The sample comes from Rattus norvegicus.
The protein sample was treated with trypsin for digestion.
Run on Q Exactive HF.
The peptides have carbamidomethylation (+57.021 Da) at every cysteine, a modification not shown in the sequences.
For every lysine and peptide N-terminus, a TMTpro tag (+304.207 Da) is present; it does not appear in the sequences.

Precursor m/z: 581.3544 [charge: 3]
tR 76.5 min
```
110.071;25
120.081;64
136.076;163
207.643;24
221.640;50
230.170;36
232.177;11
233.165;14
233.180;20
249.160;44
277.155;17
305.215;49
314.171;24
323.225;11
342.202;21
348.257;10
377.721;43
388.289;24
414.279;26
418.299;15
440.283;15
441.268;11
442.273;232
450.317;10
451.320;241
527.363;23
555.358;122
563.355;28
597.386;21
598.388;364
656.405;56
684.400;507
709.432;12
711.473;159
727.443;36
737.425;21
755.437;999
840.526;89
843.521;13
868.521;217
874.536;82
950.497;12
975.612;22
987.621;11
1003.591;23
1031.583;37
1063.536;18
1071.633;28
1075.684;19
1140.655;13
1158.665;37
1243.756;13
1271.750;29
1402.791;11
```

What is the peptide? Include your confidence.
HLEALYLFK - firm, 99%

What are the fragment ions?
451.320 (y1), 598.388 (y2), 711.473 (y3), 874.536 (y4), 987.621 (y5), 442.273 (b1), 221.640 (b1++), 555.358 (b2), 684.400 (b3), 755.437 (b4), 868.521 (b5), 1031.583 (b6), 737.425 (b4-H2O), 414.279 (a1), 527.363 (a2), 656.405 (a3), 727.443 (a4), 840.526 (a5), 1003.591 (a6), 249.160 (internal LY-CO), 277.155 (internal LY), 314.171 (internal LEA), 110.071 (imm(H)), 120.081 (imm(F)), 136.076 (imm(Y)), 305.215 (cleaved tag)